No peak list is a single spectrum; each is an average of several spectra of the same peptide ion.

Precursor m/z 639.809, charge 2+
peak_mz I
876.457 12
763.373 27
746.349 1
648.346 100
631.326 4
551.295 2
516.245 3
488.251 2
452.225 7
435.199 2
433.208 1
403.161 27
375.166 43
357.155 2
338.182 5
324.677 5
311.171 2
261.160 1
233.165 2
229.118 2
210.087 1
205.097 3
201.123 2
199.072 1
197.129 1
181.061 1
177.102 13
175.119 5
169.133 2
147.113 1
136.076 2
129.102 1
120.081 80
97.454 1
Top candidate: Q[Gln->pyro-Glu]SGFLDPVNYR (99%)
Modifications: cyclisation to pyroglutamate on Q1
Backbone bonds with an ion: 8 of 10
From protein: Outer membrane protein Slp (slp, P37194)
What each peak is:
mz,ion
648.346,y5
120.081,imm(F)
375.166,a4
763.373,y6
403.161,b4
177.102,internal GF-28
876.457,y7
452.225,y3
175.119,y1
324.677,y5^2+
338.182,y2
631.326,y5-17
516.245,b5
205.097,internal GF
311.171,internal PVN
551.295,y4
169.133,internal PV-28
488.251,a5
229.118,internal LD
435.199,y3-17
233.165,internal FL-28
136.076,imm(Y)
201.123,internal LD-28
197.129,internal PV
746.349,y6-17
433.208,internal GFLD
181.061,b2-18
261.160,internal FL
199.072,b2

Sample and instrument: Sampled organism(s): Escherichia coli. Fragmentation method: HCD.